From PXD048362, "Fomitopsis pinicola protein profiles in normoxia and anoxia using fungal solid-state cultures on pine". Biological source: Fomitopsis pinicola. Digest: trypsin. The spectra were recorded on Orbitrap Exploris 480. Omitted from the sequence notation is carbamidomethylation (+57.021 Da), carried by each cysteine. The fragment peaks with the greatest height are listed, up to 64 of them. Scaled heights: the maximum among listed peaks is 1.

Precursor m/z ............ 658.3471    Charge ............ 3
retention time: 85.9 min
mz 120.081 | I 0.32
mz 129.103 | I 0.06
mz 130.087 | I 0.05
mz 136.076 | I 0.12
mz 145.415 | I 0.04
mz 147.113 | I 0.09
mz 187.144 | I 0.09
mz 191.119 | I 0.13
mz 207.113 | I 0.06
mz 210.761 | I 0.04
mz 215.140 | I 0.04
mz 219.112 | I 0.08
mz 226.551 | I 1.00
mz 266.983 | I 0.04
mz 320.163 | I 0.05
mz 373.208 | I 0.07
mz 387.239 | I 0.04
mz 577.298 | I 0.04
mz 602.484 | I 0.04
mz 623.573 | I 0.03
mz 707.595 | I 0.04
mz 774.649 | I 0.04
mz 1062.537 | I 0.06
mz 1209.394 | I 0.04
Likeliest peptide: AFTLYTTLDELKGFPEK (90%)
Elemental formula: C93H141N19O28
Calculated monoisotopic mass: 1972.0193 Da
Cleavages seen: 6 of 16
Protein match: FAD/NAD-binding domain-containing protein (FOMPIDRAFT_129535, S8DSZ9)
Position in protein: 156-172
Observed mass: 1972.019 Da
Order taken from the database: A1-F2, L4-L8, D9-K12, G13-F14, P15-E16
What each peak is: Imm-F 120.081, y1-H2O 129.103, y1-NH3 130.087, Imm-Y 136.076, y1 147.113, a2 191.119, b2 219.112, b3 320.163, y3 373.208, y5 577.298, y9 1062.537